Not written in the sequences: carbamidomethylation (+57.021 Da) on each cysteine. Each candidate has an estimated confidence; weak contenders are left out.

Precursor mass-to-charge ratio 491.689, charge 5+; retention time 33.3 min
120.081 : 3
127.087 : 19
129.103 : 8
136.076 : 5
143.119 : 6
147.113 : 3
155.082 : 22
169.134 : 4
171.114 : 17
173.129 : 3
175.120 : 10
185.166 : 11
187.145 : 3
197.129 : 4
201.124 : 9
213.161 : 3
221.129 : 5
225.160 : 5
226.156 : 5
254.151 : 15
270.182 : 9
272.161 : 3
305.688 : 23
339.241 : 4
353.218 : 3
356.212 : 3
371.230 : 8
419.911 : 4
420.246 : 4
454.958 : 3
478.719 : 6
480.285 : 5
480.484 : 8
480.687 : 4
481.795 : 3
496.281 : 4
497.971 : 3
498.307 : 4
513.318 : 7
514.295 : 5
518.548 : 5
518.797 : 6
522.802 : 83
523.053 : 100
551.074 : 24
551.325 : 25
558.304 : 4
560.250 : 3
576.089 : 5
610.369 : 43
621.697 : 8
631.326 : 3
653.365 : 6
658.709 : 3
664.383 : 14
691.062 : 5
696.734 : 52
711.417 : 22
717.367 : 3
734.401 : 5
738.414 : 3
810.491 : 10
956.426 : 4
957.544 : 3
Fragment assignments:
| m/z | ion |
|---|---|
| 175.120 | y1 |
| 454.958 | y11+++ |
| 497.971 | y12+++ |
| 621.697 | y15+++ |
| 664.383 | y16+++ |
| 696.734 | y17+++ |
| 480.285 | y20^5 |
| 155.082 | b2 |
| 254.151 | b3 |
| 127.087 | a2 |
| 226.156 | a3 |
| 480.484 | y20^5 isotope |
| 480.687 | y20^5 2nd isotope |
| 498.307 | y12+++ isotope |
Suggested sequence: GPVLPQELEERRQLGKAHLKR - high
Modified residues: none; Explained intensity: 24%; Backbone bonds with an ion: 9 of 20; Protein: Rhophilin-1 (RHPN1, Q8TCX5); Position in protein: 392-412; Taxon: Homo sapiens

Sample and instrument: The sample comes from Homo sapiens. The proteins underwent trypsin digestion. The method of fragmentation was HCD.